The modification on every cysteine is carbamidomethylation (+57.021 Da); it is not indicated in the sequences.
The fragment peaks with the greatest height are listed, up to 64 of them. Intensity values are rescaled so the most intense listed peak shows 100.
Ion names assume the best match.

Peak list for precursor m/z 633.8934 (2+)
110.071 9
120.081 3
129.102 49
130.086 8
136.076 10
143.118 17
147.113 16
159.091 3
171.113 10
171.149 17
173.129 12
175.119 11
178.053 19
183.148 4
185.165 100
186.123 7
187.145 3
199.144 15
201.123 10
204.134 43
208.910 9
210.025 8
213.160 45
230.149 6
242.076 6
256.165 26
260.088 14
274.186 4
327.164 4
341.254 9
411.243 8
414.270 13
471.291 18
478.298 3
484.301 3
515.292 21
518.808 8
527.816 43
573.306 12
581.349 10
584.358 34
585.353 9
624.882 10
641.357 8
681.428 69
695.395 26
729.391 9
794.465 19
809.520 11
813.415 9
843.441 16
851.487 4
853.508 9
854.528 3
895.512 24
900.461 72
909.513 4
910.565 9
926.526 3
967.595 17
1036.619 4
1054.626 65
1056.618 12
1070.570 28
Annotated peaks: 129.10 = y1-H2O, 130.09 = y1-NH3, 143.12 = int LG-CO, 147.11 = y1, 171.11 = int LG, 173.13 = int LS-CO, 185.17 = a2, 186.12 = y2-H2O, 201.12 = int LS, 204.13 = y2, 213.16 = b2, 230.15 = int TK, 414.27 = y4, 471.29 = y5, 478.30 = int PLGPL, 484.30 = y10^2, 518.81 = y11-H2O^2, 527.82 = y11^2, 584.36 = y12^2, 624.88 = precursor-H2O^2, 681.43 = y7, 809.52 = y8, 853.51 = b9, 910.57 = y9, 967.60 = y10, 1036.62 = y11-H2O, 1054.63 = y11
Best hit: VLSGTKPLGPLGK
Match confidence: confident
Not ruled out: none
Modified residues: none
Molecular formula: C58H103N15O16
Error: +1.2 ppm
Share of listed intensity explained: 58%
Bond coverage: 10 of 12
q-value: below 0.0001
From protein: Glucose-6-phosphate 1-dehydrogenase (zwf, A0A9R0U899)
Location: 289-301
Taxon: Amycolatopsis mediterranei
Residues whose order the peaks leave open: P7-L8, P10-L11
Looks chimeric with: DGSLTVNAVHVR/2 at m/z 634.34, with 175.12 = y1, 260.09 = b3, 274.19 = y2, 411.24 = y3, 581.35 = y5, 695.40 = y6, 794.47 = y7, 895.51 = y8

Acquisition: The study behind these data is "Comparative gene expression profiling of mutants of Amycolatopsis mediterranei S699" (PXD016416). Origin (species): Amycolatopsis mediterranei S699. Conditions of this sample: material: cells. The sample was digested using trypsin. The measurements were made on Q Exactive.